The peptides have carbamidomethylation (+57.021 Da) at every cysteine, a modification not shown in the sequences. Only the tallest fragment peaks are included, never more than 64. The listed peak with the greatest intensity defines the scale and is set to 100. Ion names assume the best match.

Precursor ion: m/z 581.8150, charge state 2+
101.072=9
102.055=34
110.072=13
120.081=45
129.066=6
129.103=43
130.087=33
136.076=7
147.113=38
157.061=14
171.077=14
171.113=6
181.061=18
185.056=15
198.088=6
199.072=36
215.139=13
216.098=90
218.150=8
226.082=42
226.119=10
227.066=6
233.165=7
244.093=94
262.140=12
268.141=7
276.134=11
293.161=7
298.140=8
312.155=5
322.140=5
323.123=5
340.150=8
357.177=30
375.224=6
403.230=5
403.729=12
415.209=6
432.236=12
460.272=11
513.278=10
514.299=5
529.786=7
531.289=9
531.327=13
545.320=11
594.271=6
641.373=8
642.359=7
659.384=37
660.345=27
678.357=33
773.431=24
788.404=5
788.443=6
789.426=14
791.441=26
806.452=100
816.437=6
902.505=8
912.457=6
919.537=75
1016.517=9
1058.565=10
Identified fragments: 147.113 = y1 | 262.140 = y2 | 375.224 = y3 | 531.327 = y4 | 659.384 = y5 | 806.452 = y6 | 403.729 = y6++ | 919.537 = y7 | 460.272 = y7++ | 244.093 = b2 | 357.177 = b3 | 788.404 = b6 | 1016.517 = b8 | 129.103 = y1-H2O | 130.087 = y1-NH3 | 514.299 = y4-NH3 | 641.373 = y5-H2O | 642.359 = y5-NH3 | 788.443 = y6-H2O | 789.426 = y6-NH3 | 902.505 = y7-NH3 | 226.082 = b2-H2O | 227.066 = b2-NH3 | 340.150 = b3-NH3 | 216.098 = a2 | 276.134 = FQ internal | 432.236 = FQR internal | 513.278 = QRLD internal | 545.320 = LFQR internal | 101.072 = immonium Q | 102.055 = immonium E | 120.081 = immonium F
Possible peptides:
  NELFQRLDK (firm, 99%)
Formula: C51H83N15O16; Calculated mass: 1161.6142 Da; Precursor mass error: +1.1 ppm; Share of listed intensity explained: 69%; Bonds covered: 7 of 8; From protein: Hydroxyacyl-coenzyme A dehydrogenase, mitochondrial (Hadh, Q61425); Precursor neutral mass: 1161.615 Da

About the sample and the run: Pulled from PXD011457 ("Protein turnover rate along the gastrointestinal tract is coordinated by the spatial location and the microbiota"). Sampled organism(s): Mus musculus. The study measures protein turnover and expression of intestinal epithelial cell proteins in mice by in vivo stable isotope labelling over time. Five intestinal segments are compared, and germ-free mice are compared with conventionally raised mice. Experimental condition: fraction: SAX fraction pH 11. Protease for the digest: trypsin. The experiment used HCD for fragmentation.